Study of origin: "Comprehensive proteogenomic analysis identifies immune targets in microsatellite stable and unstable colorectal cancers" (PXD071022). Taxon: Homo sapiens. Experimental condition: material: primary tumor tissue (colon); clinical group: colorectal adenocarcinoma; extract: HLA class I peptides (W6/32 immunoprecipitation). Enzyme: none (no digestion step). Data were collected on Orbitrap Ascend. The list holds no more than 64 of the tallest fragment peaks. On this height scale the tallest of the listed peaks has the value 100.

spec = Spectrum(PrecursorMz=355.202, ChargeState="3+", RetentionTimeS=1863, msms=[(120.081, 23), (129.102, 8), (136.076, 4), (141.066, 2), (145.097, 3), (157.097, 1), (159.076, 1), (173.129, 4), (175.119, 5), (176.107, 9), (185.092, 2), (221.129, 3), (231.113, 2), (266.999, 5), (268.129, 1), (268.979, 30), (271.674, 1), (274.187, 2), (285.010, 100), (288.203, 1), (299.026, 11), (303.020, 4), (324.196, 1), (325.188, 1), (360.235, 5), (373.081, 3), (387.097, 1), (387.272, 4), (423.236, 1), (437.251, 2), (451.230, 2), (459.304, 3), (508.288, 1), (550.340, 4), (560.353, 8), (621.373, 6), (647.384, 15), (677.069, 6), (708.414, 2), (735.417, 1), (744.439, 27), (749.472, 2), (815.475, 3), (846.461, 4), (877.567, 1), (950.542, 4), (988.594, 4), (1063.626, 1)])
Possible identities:
#1 FTAPSTVGKR, probability 99%
Modifications: none
Theoretical neutral mass: 1062.5822 Da
Explained intensity: 29%
Bond coverage: 7 of 9
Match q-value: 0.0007
Protein: Poly(A)-specific ribonuclease PARN (PARN, O95453)
Species: Homo sapiens
Stretches of unproven order: F1-T2, G8-K9
Ion assignments: y1 +R (175.119), y3 +GK (360.235), y4 +V (459.304), y5 +T (560.353), y6 +S (647.384), y6(2+) (324.196), y7 +P (744.439), y8 +A (815.475), y5-H2O(2+) (271.674), b2-H2O (231.113), a2 (221.129), imm. F (120.081)